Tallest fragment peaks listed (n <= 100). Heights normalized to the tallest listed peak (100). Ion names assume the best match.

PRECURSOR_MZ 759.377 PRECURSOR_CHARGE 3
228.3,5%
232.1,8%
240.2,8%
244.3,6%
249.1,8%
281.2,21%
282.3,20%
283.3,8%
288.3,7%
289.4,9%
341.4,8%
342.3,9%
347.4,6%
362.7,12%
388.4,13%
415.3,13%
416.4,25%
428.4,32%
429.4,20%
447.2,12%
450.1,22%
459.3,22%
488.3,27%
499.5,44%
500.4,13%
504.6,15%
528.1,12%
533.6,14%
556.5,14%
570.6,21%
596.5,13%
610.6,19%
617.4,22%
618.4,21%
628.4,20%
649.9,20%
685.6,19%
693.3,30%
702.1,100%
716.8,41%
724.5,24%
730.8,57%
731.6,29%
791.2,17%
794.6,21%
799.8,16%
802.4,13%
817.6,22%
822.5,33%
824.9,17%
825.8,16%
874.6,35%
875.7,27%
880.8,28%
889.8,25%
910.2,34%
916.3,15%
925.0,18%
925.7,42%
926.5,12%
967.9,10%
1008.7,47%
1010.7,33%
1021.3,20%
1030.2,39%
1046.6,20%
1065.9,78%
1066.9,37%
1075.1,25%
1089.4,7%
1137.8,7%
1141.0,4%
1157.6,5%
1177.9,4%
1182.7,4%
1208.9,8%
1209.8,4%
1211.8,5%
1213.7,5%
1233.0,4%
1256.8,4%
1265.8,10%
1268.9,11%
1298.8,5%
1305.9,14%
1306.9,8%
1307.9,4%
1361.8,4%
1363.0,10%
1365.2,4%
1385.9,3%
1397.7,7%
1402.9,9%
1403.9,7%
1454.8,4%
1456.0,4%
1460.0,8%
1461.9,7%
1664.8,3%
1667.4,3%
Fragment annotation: 240.2 -> b2-NH3; 428.4 -> y4; 488.3 -> a5; 499.5 -> y5; 500.4 -> y5 13C; 570.6 -> b11^2+; 617.4 -> b18^3+; 628.4 -> y6; 702.1 -> y14^2+; 822.5 -> y8; 824.9 -> b16^2+; 874.6 -> b8; 889.8 -> b17^2+; 925.0 -> b18^2+; 1008.7 -> y10; 1010.7 -> y20^2+; 1021.3 -> b20-H2O^2+; 1030.2 -> b20^2+; 1065.9 -> b21^2+; 1137.8 -> y11; 1305.9 -> y13; 1306.9 -> y13 13C; 1402.9 -> y14; 1403.9 -> y14 13C; 1454.8 -> b14; 1456.0 -> b14 13C
Candidate: K(cam)ASGDKETPPAEGEGHEAPIAK [very low]; alternatively (cam)-KASGDKETPPAEGEGHEAPIAK [very low]; alternatively KASGDKE(cam)TPPAEGEGHEAPIAK [very low]; alternatively KASGD(cam)KETPPAEGEGHEAPIAK [very low]

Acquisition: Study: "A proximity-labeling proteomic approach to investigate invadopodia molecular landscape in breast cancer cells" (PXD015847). The sample is from Homo sapiens. Sample details: strain: MDA-MB-231; material: cells; extract: avidin pulldown of biotinylated proteins. Proteins were subjected to digestion with trypsin. For these measurements the instrument was LTQ Orbitrap Velos. Fragment masses are of low resolution, good to about 0.5 m/z.